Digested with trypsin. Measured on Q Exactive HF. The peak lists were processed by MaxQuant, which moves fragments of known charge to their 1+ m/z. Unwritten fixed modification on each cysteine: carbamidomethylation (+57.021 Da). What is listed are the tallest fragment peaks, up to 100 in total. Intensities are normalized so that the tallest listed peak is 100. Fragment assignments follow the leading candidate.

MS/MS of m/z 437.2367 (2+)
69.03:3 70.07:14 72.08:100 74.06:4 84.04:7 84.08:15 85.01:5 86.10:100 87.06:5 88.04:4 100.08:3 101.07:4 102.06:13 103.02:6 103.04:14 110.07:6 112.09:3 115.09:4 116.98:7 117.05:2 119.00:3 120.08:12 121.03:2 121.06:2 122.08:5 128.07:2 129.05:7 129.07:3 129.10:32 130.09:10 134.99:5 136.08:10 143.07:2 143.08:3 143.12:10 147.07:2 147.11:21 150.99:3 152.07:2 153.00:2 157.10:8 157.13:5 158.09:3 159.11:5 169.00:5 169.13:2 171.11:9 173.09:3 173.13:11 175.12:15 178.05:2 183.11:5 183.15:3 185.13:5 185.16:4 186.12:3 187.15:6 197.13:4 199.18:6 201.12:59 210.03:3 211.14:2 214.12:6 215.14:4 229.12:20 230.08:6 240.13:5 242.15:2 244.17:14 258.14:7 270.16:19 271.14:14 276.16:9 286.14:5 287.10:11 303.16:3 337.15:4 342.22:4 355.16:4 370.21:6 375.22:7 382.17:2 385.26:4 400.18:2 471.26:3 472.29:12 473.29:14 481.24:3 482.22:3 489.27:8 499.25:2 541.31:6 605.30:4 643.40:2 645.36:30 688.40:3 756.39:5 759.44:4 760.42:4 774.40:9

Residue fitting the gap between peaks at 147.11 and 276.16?
The match is glutamate (E): gap 129.05, residue mass 129.04.

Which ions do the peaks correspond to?
y1 (147.11) | y2 (276.16) | y3 (375.22) | y4 (489.27) | y6 (645.36) | y7 (774.40) | b2 (229.12) | b3 (286.14) | b5 (499.25) | y1-H2O (129.10) | y1-NH3 (130.09) | y4-H2O (471.26) | y7-H2O (756.39) | b5-H2O (481.24) | b5-NH3 (482.22) | a2 (201.12) | a3 (258.14) | internal GVN (271.14) | internal GVNV (370.21) | internal EGVN (400.18) | imm. V (72.08) | imm. E-H2O (84.04) | imm. K-NH3 (84.08) | imm. N (87.06) | imm. E (102.06)

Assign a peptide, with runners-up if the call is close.
VEGVNVEK, confident

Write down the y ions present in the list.
y1, y2, y3, y4, y6 and y7.